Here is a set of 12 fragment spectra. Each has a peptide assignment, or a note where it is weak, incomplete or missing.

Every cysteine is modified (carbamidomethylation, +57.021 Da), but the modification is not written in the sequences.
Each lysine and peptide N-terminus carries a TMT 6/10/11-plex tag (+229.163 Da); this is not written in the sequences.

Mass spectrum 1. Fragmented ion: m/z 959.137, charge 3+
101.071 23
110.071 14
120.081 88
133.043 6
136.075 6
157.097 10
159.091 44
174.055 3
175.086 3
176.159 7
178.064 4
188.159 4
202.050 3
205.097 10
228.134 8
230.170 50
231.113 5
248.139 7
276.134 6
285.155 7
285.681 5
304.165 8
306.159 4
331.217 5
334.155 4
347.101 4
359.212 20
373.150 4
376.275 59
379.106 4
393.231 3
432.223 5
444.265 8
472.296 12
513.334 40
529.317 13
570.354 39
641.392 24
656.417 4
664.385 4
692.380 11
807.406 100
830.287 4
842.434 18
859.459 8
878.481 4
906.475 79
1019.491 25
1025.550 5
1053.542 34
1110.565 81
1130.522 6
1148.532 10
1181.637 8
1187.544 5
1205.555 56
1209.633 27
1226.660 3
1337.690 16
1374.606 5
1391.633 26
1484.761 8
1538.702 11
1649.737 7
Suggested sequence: ELGYDVFGVQFWGECW[+31.9898]AGHK
ID confidence: probable, 90%
Annotated peaks: y1 +K = 376.275, y2 +H = 513.334, y3 +G = 570.354, y3++ = 285.681, y4 +A = 641.392, y5 +W[+31.9898] = 859.459, y6 +C = 1019.491, y7 +E = 1148.532, y8 +G = 1205.555, y9 +W = 1391.633, y10 +F = 1538.702, b1 +E = 359.212, b2 +L = 472.296, b3 +G = 529.317, b4 +Y = 692.380, b5 +D = 807.406, b6 +V = 906.475, b7 +F = 1053.542, b8 +G = 1110.565, b9 +V = 1209.633, b10 +Q = 1337.690, b11 +F = 1484.761, y5-NH3 = 842.434, y7-H2O = 1130.522, y8-H2O = 1187.544, y9-NH3 = 1374.606, y11-NH3 = 1649.737, a1 = 331.217, a4 = 664.385, a6 = 878.481, a7 = 1025.550, a9 = 1181.637, internal GV = 157.097, internal FG = 205.097, internal VQ = 228.134, internal QF-CO = 248.139, internal QF = 276.134, internal GVQ = 285.155, internal VFG = 304.165, internal FW-CO = 306.159, internal FW = 334.155, internal GEC = 347.101, internal WGE = 373.150, internal CW[+31.9898] = 379.106, internal FGVQ = 432.223, imm. Q = 101.071, imm. H = 110.071, imm. F = 120.081, imm. C(cam) = 133.043, imm. Y = 136.075, imm. W = 159.091, intact tag = 230.170

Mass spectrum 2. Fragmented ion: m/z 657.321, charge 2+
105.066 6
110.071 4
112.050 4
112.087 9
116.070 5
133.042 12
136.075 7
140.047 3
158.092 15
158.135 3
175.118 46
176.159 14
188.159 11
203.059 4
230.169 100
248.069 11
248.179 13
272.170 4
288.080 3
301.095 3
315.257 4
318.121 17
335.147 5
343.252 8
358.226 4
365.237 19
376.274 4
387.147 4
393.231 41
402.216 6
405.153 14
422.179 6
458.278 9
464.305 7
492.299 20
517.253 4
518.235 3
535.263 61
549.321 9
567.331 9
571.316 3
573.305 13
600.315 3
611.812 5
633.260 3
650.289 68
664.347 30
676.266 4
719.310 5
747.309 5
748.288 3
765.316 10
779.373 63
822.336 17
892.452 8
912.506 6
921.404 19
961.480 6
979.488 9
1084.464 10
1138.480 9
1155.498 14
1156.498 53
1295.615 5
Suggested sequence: YVGN[+0.9840]DISCR
ID confidence: secure, 99%
Annotated peaks: y1 +R = 175.118, y2 +C = 335.147, y3 +S = 422.179, y4 +I = 535.263, y5 +D = 650.289, y6 +N[+0.9840] = 765.316, y7 +G = 822.336, y8 +V = 921.404, b1 +Y = 393.231, b2 +V = 492.299, b3 +G = 549.321, b4 +N[+0.9840] = 664.347, b5 +D = 779.373, b6 +I = 892.452, b7 +S = 979.488, y1-NH3 = 158.092, y2-NH3 = 318.121, y3-NH3 = 405.153, y4-H2O = 517.253, y4-NH3 = 518.235, y5-NH3 = 633.260, y6-H2O = 747.309, y6-NH3 = 748.288, b7-H2O = 961.480, a1 = 365.237, a2 = 464.305, internal SC = 248.069, internal GN[+0.9840]D = 288.080, internal VGN[+0.9840]D = 387.147, imm. R-NH3 = 112.087, imm. C(cam) = 133.042, imm. Y = 136.075, intact tag = 230.169

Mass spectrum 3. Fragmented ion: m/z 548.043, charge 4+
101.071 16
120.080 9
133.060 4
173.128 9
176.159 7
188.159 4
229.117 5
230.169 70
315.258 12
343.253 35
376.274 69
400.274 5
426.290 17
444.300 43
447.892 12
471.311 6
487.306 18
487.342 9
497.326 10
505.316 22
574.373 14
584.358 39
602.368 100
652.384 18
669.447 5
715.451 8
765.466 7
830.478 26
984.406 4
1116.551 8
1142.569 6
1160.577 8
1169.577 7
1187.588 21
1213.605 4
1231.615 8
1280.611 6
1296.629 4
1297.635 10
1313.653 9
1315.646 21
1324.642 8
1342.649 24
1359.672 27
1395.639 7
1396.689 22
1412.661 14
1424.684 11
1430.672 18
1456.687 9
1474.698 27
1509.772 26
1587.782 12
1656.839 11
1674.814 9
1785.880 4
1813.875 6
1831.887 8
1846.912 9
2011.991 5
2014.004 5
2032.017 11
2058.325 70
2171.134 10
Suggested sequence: unassigned

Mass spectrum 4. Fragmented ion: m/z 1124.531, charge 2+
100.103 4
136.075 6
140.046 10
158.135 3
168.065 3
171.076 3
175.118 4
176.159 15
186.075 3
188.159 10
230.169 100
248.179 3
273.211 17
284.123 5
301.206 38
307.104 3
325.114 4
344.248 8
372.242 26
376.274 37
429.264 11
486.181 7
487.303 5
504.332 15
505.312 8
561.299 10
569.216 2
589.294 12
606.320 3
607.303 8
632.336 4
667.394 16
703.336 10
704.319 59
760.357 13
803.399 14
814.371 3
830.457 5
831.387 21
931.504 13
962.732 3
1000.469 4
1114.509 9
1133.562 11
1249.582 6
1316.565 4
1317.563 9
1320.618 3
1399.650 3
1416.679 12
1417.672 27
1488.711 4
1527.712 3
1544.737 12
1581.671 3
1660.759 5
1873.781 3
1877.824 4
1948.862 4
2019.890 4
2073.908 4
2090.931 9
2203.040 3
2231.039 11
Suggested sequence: unidentified

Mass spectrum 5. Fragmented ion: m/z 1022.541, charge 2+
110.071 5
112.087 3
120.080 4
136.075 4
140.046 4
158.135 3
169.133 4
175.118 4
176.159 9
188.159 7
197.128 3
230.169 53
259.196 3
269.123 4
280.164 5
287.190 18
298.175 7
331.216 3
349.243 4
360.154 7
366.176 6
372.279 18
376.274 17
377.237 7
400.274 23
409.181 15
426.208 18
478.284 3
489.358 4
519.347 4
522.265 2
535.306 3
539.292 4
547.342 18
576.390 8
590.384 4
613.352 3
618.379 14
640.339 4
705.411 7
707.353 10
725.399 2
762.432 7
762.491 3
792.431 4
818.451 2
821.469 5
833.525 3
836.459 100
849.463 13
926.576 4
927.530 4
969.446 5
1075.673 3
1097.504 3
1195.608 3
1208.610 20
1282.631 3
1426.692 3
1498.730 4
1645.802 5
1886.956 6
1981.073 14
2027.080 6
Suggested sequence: GIFASGSPFDPVTLPD[-18.0106]GR
ID confidence: probable, 85%
Annotated peaks: y1 +R = 175.118, y4 +PD[-18.0106]G = 426.208, y5 +L = 539.292, y6 +T = 640.339, y8 +PV = 836.459, y11 +PFD = 1195.608, y12 +S = 1282.631, y14 +SG = 1426.692, b1 +G = 287.190, b2 +I = 400.274, b3 +F = 547.342, b4 +A = 618.379, b5 +S = 705.411, b6 +G = 762.432, b7 +S = 849.463, b10 +PFD = 1208.610, y4-NH3 = 409.181, y5-NH3 = 522.265, y8-H2O = 818.451, a1 = 259.196, a2 = 372.279, a3 = 519.347, a4 = 590.384, a7 = 821.469, internal PV-CO = 169.133, internal PV = 197.128, internal PVT-H2O = 280.164, internal PVT = 298.175, internal PFD = 360.154, imm. R-NH3 = 112.087, imm. F = 120.080, intact tag = 230.169

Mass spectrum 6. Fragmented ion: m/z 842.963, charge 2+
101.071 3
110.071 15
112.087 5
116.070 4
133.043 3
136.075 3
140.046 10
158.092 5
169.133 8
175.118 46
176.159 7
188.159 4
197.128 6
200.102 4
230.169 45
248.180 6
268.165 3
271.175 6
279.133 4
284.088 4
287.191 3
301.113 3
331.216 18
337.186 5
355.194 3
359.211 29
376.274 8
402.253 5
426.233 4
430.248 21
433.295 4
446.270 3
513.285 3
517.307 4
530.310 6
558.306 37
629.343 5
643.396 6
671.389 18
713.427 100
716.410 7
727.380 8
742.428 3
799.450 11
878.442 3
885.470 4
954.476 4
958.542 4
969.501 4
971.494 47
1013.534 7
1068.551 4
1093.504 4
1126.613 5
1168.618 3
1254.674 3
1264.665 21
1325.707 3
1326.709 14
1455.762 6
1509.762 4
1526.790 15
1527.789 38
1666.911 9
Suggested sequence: EAQIQGDPVASAIR isolated at M+1
ID confidence: secure, 99%
Annotated peaks: y1 +R = 175.118, y4 +SAI = 446.270, y5 +A = 517.307, y7 +PV = 713.427, y9 +GD = 885.470, y10 +Q = 1013.534, y11 +I = 1126.613, y12 +Q = 1254.674, b1 +E = 359.211, b2 +A = 430.248, b3 +Q = 558.306, b4 +I = 671.389, b5 +Q = 799.450, b7 +GD = 971.494, b8 +P = 1068.551, y1-NH3 = 158.092, y2-NH3 = 271.175, b7-NH3 = 954.476, a1 = 331.216, a2 = 402.253, a3 = 530.310, a4 = 643.396, internal PV-CO = 169.133, internal PV = 197.128, internal AQ = 200.102, internal PVA = 268.165, internal QGD = 301.113, internal PVAS = 355.194, internal PVASA = 426.233, imm. Q = 101.071, imm. R-NH3 = 112.087, intact tag = 230.169

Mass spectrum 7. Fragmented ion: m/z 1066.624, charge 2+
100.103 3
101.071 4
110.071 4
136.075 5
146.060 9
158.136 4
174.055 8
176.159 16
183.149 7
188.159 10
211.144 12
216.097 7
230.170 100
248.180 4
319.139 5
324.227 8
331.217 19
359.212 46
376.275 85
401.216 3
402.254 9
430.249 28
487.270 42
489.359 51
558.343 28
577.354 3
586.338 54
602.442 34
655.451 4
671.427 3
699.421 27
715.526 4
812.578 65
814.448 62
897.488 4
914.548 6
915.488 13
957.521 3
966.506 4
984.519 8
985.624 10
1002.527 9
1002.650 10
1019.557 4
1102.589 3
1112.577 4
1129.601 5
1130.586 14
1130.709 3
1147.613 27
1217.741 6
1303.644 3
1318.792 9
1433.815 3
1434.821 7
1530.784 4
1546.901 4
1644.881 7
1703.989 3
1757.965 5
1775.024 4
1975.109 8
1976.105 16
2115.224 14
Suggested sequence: EAGVLDTSQW[+3.9949]PLLLK
ID confidence: probable, 90%
Annotated peaks: y1 +K = 376.275, y2 +L = 489.359, y3 +L = 602.442, y4 +L = 715.526, y5 +P = 812.578, y6 +W[+3.9949] = 1002.650, y7 +Q = 1130.709, y8 +S = 1217.741, y9 +T = 1318.792, y10 +D = 1433.815, y11 +L = 1546.901, b1 +E = 359.212, b2 +A = 430.249, b3 +G = 487.270, b4 +V = 586.338, b5 +L = 699.421, b6 +D = 814.448, b7 +T = 915.488, b8 +S = 1002.527, b9 +Q = 1130.586, b12 +W[+3.9949]PL = 1530.784, y6-NH3 = 985.624, b7-H2O = 897.488, b8-H2O = 984.519, b9-H2O = 1112.577, b10-NH3 = 1303.644, a1 = 331.217, a2 = 402.254, a4 = 558.343, a5 = 671.427, a9 = 1102.589, internal PL-CO = 183.149, internal PL = 211.144, internal SQ = 216.097, internal QW[+3.9949] = 319.139, internal PLL = 324.227, internal W[+3.9949]PL = 401.216, imm. Q = 101.071, intact tag = 230.170

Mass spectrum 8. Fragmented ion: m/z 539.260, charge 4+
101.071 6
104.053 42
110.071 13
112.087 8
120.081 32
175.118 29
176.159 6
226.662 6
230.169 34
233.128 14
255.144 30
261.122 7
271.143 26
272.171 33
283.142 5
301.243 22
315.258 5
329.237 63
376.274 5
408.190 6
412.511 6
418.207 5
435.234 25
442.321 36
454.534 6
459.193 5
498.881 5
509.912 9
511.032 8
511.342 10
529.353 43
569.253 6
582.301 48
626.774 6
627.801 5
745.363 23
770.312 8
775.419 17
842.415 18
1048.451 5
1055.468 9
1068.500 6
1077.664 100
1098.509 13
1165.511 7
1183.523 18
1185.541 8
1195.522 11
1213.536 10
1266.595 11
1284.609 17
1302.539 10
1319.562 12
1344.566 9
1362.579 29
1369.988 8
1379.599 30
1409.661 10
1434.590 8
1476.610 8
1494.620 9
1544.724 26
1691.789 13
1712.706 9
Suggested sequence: unassigned

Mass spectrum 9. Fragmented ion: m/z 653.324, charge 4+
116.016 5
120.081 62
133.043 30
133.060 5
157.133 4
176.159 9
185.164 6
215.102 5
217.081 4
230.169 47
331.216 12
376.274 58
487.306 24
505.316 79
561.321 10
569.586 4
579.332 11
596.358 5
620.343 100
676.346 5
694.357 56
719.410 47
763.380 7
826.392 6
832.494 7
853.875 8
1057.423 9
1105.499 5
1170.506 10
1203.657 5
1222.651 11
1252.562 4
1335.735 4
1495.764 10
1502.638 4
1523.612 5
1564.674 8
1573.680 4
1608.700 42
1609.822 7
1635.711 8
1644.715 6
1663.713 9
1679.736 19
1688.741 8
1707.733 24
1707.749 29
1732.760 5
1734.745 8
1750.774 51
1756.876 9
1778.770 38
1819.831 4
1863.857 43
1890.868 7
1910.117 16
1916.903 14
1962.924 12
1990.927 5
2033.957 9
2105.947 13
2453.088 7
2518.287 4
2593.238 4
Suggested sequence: unidentified

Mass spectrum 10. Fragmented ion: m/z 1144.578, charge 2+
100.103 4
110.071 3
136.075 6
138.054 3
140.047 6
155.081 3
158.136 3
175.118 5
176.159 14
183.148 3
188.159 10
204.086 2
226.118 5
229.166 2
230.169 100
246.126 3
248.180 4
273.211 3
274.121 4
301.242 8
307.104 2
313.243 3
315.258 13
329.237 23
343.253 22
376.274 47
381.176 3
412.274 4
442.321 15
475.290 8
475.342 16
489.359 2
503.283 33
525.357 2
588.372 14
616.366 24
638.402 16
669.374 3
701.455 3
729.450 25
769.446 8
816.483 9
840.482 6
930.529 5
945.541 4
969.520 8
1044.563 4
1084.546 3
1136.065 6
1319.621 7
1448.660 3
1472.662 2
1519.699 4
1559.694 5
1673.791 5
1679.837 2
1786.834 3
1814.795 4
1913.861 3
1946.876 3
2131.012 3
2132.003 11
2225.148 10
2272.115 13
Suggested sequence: LCILSNNCDEAMYVK
ID confidence: secure, 99%
Annotated peaks: y1 +K = 376.274, y2 +V = 475.342, y3 +Y = 638.402, y4 +M = 769.446, y5 +A = 840.482, y6 +E = 969.520, y7 +D = 1084.546, y10 +NNC = 1472.662, y11 +S = 1559.694, b1 +L = 343.253, b2 +C = 503.283, b3 +I = 616.366, b4 +L = 729.450, b5 +S = 816.483, b6 +N = 930.529, b7 +N = 1044.563, b9 +CD = 1319.621, b10 +E = 1448.660, b11 +A = 1519.699, a1 = 315.258, a2 = 475.290, a3 = 588.372, a4 = 701.455, prec-NH3++ = 1136.065, internal CI-CO = 246.126, internal CI = 274.121, imm. Y = 136.075, intact tag = 230.169

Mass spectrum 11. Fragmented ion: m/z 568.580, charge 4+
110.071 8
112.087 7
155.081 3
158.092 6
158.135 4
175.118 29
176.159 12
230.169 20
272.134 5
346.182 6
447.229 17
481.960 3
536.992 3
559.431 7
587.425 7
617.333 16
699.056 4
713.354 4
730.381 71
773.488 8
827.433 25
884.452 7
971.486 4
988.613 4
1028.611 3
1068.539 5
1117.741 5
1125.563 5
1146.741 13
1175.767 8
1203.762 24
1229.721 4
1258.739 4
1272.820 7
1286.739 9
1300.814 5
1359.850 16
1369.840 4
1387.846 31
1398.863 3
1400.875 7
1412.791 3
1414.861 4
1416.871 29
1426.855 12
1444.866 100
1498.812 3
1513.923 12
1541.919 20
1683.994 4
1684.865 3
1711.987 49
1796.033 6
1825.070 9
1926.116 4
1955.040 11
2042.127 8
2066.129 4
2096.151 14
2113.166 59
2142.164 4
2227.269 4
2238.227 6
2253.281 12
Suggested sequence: unassigned

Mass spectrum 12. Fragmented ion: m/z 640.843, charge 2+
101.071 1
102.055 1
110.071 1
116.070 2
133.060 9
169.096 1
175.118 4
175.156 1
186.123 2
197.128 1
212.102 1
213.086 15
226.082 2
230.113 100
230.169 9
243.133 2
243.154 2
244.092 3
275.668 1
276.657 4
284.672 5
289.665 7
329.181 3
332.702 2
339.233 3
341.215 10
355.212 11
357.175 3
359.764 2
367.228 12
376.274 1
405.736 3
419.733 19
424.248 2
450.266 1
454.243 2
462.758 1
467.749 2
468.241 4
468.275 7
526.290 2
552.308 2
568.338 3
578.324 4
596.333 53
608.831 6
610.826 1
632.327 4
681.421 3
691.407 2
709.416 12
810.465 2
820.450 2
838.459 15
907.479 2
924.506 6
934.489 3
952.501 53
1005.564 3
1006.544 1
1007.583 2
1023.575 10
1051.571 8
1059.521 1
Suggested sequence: HTQIENVPN
ID confidence: secure, 99%
Annotated peaks: y1 +N = 133.060, y2 +P = 230.113, y3 +V = 329.181, b1 +H = 367.228, b2 +T = 468.275, b3 +Q = 596.333, b4 +I = 709.416, b4++ = 355.212, b5 +E = 838.459, b5++ = 419.733, b6 +N = 952.501, b7 +V = 1051.571, b7++ = 526.290, y2-H2O = 212.102, y2-NH3 = 213.086, b2-H2O = 450.266, b3-H2O = 578.324, b4-H2O = 691.407, b5-H2O = 820.450, b6-H2O = 934.489, b6-H2O++ = 467.749, b6-NH3++ = 468.241, a1 = 339.233, a3 = 568.338, a4 = 681.421, a5 = 810.465, a6 = 924.506, a7 = 1023.575, prec-NH3++ = 632.327, internal VP = 197.128, internal EN-H2O = 226.082, internal IE = 243.133, internal EN = 244.092, internal IEN = 357.175, imm. Q = 101.071, imm. E = 102.055, imm. H = 110.071, intact tag = 230.169

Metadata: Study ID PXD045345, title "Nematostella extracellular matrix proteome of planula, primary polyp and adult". Derived from Nematostella vectensis. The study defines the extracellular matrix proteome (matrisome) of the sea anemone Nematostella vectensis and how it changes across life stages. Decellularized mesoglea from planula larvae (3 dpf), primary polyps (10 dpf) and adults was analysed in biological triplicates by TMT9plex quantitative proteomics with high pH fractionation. Proteolysis was carried out with trypsin. MS used: Q Exactive.